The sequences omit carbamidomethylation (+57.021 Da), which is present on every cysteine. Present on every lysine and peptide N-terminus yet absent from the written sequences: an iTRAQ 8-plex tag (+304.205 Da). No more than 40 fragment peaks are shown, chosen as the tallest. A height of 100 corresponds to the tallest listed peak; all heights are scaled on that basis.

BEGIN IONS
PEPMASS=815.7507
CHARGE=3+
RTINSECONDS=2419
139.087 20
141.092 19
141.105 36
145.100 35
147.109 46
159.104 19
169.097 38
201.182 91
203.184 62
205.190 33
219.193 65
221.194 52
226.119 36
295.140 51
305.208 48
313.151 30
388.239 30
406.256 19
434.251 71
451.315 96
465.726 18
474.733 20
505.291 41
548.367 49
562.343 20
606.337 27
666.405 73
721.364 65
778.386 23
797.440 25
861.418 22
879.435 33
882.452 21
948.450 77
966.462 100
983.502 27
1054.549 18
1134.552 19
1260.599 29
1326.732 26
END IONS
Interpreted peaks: 451.315 (y1 +K); 666.405 (y3 +SQ); 797.440 (y4 +M); 983.502 (y6 +DA); 1054.549 (y7 +A); 434.251 (b1 +E); 505.291 (b2 +A); 606.337 (b3 +T); 721.364 (b4 +N[+0.9840]); 778.386 (b5 +G); 879.435 (b6 +T); 966.462 (b7 +S); 1134.552 (b9 +PA); 562.343 (y2-NH3); 861.418 (b6-H2O); 948.450 (b7-H2O); 1260.599 (b11-H2O); 406.256 (a1); 169.097 (internal-PA); 226.119 (internal-PAG); 313.151 (internal-SPAG)
Proposed sequence: EATN[+0.9840]GTSPAGSLADAMSQK 99%
PTMs: deamidation on N4
Chemical formula: C87[13C]14H169N27[15N]2O38S
Monoisotopic mass: 2444.2314 Da
Intensity explained: 55%
Bonds covered: 13 of 18
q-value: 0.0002

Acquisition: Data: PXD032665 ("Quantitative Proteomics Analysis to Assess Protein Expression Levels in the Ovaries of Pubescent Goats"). Taxonomy: Capra hircus. Experimental condition: strain: Anhui white goat; material: ovary; itraq mix: prepubertal and pubertal ovaries. Digestion: trypsin. Acquired on Q Exactive HF.